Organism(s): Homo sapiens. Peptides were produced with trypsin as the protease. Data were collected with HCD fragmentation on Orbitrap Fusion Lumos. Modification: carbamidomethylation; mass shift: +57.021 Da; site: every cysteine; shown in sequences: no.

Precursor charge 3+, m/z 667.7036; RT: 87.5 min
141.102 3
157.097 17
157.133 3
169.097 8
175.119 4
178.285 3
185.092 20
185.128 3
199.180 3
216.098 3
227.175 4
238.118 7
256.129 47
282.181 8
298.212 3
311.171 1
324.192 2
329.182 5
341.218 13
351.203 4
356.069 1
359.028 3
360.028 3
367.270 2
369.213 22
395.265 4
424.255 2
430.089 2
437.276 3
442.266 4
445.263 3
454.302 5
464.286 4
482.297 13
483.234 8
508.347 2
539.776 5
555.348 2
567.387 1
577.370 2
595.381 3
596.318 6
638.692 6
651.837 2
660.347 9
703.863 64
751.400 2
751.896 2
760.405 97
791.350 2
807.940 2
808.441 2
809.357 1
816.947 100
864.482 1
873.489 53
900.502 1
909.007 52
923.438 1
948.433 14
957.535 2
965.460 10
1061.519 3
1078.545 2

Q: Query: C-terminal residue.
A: R, arginine.

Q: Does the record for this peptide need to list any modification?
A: No modification to report.

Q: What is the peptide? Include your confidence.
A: SPALLLSQLLPYMENRR (high, 99%)

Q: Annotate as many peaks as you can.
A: {"141.102": "internal PA-28", "157.097": "a2", "157.133": "internal AL-28", "169.097": "internal PA", "175.119": "y1", "185.092": "b2", "185.128": "internal AL", "199.180": "internal LL-28", "216.098": "internal SQ", "227.175": "internal LL", "238.118": "b3-18", "256.129": "b3", "282.181": "internal PAL", "298.212": "internal ALL", "311.171": "internal LSQ-18", "329.182": "internal LSQ", "341.218": "a4", "351.203": "b4-18", "369.213": "b4", "395.265": "internal PALL", "442.266": "internal LLSQ", "445.263": "y3", "454.302": "a5", "464.286": "b5-18", "482.297": "b5", "483.234": "y7^2", "508.347": "internal PALLL", "539.776": "y8^2", "567.387": "a6", "577.370": "b6-18", "595.381": "b6", "596.318": "y9^2", "638.692": "y16^3", "651.837": "y10-17^2", "660.347": "y10^2", "703.863": "y11^2", "751.400": "y12-18^2", "751.896": "y12-17^2", "760.405": "y12^2", "791.350": "internal PYMENR", "807.940": "y13-18^2", "808.441": "y13-17^2", "816.947": "y13^2", "864.482": "y14-18^2", "873.489": "y14^2", "900.502": "y15-17^2", "909.007": "y15^2", "948.433": "y7-17", "957.535": "y16^2", "965.460": "y7", "1061.519": "y8-17", "1078.545": "y8"}